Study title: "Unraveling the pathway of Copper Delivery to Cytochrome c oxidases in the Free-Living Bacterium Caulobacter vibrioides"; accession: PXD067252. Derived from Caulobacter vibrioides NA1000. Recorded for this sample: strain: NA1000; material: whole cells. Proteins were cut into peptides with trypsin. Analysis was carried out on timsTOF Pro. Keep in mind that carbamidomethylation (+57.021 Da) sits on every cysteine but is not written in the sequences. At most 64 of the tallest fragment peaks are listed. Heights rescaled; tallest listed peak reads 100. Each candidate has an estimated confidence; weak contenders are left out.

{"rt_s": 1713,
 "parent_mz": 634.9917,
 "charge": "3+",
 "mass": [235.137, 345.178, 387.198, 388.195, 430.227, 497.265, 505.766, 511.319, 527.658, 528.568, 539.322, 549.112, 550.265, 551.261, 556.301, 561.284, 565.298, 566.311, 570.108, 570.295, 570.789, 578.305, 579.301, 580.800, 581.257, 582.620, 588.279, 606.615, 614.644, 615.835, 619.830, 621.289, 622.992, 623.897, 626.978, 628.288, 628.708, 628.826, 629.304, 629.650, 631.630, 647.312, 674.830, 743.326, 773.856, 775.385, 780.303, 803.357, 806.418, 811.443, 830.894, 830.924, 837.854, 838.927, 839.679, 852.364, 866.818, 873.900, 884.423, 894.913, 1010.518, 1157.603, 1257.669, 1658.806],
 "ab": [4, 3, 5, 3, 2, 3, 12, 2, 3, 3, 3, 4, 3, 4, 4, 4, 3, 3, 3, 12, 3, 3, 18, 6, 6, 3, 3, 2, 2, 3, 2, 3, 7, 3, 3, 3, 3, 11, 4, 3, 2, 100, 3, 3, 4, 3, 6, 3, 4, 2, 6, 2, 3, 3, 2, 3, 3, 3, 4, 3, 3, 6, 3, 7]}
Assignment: KITGHVEGSTFVPYPDR (prob. 0.90)
PTMs: none; Molecular formula: C86H131N23O26; Calculated mass: 1901.9636 Da; Mass error: -5.4 ppm; Share of listed intensity explained: 51%; Bond coverage: 5 of 16; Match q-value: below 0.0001; Order not fixed by the main ion series: K1-T10, P15-R17
What each peak is:
387.198 y3
505.766 b10++
550.265 y4
570.295 b11-H2O++
570.789 b11-NH3++
579.301 b11++
619.830 b12-H2O++
628.826 b12++
629.304 y5-H2O
647.312 y5
674.830 y12-H2O++
1010.518 b10
1157.603 b11